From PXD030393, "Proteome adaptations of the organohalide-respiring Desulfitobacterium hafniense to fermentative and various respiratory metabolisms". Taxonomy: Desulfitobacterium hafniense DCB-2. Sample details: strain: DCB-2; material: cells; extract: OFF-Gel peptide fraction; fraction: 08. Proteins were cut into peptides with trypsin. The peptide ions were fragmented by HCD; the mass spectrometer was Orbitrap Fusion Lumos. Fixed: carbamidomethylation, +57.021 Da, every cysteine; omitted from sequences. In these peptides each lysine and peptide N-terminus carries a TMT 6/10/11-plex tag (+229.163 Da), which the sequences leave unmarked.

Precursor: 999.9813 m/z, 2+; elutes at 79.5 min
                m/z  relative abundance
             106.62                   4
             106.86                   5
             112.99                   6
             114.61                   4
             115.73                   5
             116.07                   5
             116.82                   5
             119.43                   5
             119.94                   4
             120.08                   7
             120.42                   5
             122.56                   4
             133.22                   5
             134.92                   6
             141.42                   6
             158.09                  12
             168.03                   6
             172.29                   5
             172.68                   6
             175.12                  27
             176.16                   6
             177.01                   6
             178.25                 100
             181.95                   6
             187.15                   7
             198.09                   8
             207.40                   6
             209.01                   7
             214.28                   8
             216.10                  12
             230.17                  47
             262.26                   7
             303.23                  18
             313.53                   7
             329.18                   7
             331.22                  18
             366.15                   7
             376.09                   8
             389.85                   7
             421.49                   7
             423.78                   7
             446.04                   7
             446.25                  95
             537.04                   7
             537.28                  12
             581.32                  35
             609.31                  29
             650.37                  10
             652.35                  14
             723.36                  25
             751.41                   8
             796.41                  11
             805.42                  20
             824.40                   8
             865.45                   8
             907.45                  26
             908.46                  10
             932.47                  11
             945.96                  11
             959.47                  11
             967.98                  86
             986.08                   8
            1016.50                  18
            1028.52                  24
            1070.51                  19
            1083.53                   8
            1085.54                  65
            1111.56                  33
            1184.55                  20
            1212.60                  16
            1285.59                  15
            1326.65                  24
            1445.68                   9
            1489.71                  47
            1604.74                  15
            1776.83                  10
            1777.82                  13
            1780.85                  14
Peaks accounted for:
- 120.08: imm F
- 158.09: y1-17
- 175.12: y1
- 230.17: tag ion
- 303.23: a1
- 329.18: NTI internal
- 331.22: b1
- 446.25: b2
- 537.28: y4
- 581.32: a3
- 609.31: b3
- 650.37: y5
- 723.36: b4
- 751.41: y6
- 796.41: a5
- 824.40: b5
- 865.45: y7
- 907.45: b6-64
- 967.98: precursor-64^2
- 1028.52: y8
- 1070.51: b7-64
- 1111.56: y9-64
- 1184.55: b8-64
- 1212.60: y10-64
- 1285.59: b9-64
- 1326.65: y11-64
- 1489.71: y12-64
- 1604.74: y13-64
Peptide call: TDYNTM[+15.9949]YNTIQSFR
Reliability: 99%
PTMs: oxidation on M6 | Molecular formula: C84[13C]4H132N21[15N]O29S | Theoretical neutral mass: 1997.9356 Da | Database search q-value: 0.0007 | Source protein: Flagellar hook-associated protein 2 (Dhaf_4166, B8FTT2) | Position in protein: 45-58 | Measured neutral mass: 1997.948 Da | Order not fixed by the main ion series: Q11-F13